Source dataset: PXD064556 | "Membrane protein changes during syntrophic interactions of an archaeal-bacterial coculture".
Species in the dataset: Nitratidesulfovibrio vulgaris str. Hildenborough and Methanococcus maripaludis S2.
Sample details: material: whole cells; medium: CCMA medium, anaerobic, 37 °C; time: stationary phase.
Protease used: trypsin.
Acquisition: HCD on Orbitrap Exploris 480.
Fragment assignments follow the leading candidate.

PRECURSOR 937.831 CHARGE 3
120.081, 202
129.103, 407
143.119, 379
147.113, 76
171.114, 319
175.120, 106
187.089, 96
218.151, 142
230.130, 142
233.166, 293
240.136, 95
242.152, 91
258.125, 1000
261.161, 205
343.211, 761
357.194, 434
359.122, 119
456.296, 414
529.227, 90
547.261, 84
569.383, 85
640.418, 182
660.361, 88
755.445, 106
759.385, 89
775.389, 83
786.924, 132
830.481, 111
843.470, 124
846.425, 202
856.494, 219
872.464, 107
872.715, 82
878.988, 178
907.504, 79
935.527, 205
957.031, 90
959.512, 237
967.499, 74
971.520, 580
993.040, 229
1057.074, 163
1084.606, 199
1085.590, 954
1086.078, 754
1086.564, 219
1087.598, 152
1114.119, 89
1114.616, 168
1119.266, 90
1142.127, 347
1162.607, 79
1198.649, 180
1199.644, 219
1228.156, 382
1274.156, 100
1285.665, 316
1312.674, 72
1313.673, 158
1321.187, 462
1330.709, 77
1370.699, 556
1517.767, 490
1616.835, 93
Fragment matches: 1085.590 [y20++]; 1321.187 [y25++]; 1228.156 [y23++]; 143.119 [a2]; 1142.127 [y21++]; 171.114 [b2]; 1285.665 [y24++]; 993.040 [y18++]; 1199.644 [y22++]; 935.527 [y17++]; 878.988 [y16++]; 1057.074 [y19++]; 786.924 [y14++]; 843.470 [y15++]; 359.122 [int(ADGD)]; 830.481 [y8]; 755.445 [y7-H2O]; 175.120 [y1]; 242.152 [b3]; 529.227 [b6]; 1162.607 [b23++]; 1312.674 [y25-NH3++]
Best candidate: AVADGDLGQDLALTRQDEIGTLAEALR, probability 0.99
PTMs: none
Elemental formula: C118H199N35O44
Theoretical neutral mass: 2810.4410 Da
Matched intensity: 34%
Bonds covered: 15 of 26
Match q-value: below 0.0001
Protein match: Methyl-accepting chemotaxis protein (DVU_0608, Q72EH0)
Residues: 319-345
Protein's organism: Nitratidesulfovibrio vulgaris
Neutral mass: 2810.471 Da
Residues the ladder does not order: A1-V2, T14-I19, G20-A23, E24-L26
Probable co-eluting peptide: AWVFGDNIDTDAILPAR [z=2] - 258.125 [b2]; 343.211 [y3]; 357.194 [b3]; 456.296 [y4]; 569.383 [y5]; 640.418 [y6]; 856.494 [y8]; 971.520 [y9]; 1084.606 [y10]; 1198.649 [y11]; 1313.673 [y12]; 1370.699 [y13]; 1517.767 [y14]; 1616.835 [y15]